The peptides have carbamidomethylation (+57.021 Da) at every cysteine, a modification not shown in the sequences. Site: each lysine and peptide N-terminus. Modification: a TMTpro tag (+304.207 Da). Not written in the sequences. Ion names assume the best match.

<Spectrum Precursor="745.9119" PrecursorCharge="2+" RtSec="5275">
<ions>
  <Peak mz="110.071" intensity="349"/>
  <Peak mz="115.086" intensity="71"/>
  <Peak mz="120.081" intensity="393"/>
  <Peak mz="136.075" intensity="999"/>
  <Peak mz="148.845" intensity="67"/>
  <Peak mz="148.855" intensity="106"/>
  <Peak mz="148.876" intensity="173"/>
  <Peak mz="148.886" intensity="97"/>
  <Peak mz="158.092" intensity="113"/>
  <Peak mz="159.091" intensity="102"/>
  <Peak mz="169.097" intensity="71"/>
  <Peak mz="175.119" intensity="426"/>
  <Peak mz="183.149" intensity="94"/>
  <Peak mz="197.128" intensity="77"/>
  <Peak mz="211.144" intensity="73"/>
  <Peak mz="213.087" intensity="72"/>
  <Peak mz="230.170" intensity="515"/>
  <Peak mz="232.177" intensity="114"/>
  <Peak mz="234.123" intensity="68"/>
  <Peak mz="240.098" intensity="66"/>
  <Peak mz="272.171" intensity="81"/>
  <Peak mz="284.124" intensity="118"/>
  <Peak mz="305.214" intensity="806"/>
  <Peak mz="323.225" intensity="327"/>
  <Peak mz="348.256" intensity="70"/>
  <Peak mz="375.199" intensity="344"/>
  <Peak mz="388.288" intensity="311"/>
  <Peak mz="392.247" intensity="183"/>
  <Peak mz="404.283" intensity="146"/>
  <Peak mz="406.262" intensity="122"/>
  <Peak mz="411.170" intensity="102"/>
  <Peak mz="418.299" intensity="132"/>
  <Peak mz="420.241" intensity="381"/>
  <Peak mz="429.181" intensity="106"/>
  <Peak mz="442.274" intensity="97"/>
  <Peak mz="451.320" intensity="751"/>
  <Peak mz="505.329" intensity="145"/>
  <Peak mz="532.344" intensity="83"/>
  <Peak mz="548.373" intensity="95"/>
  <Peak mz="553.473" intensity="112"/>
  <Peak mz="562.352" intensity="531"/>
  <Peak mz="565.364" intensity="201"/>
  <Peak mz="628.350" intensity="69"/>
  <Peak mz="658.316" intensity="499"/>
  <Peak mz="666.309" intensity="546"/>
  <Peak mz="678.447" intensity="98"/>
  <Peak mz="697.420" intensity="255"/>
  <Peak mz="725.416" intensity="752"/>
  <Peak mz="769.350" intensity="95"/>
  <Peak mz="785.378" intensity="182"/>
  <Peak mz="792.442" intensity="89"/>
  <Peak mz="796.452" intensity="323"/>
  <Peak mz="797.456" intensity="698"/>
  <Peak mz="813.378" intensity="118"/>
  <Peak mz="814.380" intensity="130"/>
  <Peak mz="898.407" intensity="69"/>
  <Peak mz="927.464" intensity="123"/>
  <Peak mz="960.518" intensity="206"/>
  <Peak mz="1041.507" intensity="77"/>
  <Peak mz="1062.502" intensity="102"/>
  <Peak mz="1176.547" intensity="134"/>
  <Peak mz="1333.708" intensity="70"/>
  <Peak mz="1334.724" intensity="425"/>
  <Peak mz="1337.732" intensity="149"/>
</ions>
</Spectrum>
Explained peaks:
451.32,y1 +K
565.36,y2 +N
678.45,y3 +L
420.24,b1 +D
666.31,b3 +MD
813.38,b4 +F
392.25,a1
785.38,a4
120.08,immonium F
305.21,cleaved tag
Proposed peptide: DMDFLNK
Certainty: 98%
Mods: only the fixed ones; Elemental formula: C54[13C]14H109N11[15N]4O19S; Theoretical neutral mass: 1489.8096 Da; Error: -0.2 ppm; Matched intensity: 25%; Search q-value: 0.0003; Protein match: Phosphatidylinositol 5-phosphate 4-kinase type-2 gamma (Pip4k2c, Q91XU3); Measured neutral mass: 1489.809 Da; Residues the ladder does not order: M2-D3
Further peaks fit a co-eluting peptide: SLGYAYVNFQQPADAER, 3+, precursor 745.05. Ions: y1 175.12, y3 375.20, b2 505.33, b3 562.35, y6 658.32, b4 725.42, b5 796.45

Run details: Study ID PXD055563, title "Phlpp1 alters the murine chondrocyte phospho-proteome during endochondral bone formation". The sample comes from Mus musculus. Experimental condition: material: chondrocytes; extract: total protein (unenriched); fraction: 06. Digestion protease: trypsin. The mass spectrometer used for acquisition was Orbitrap Fusion Lumos.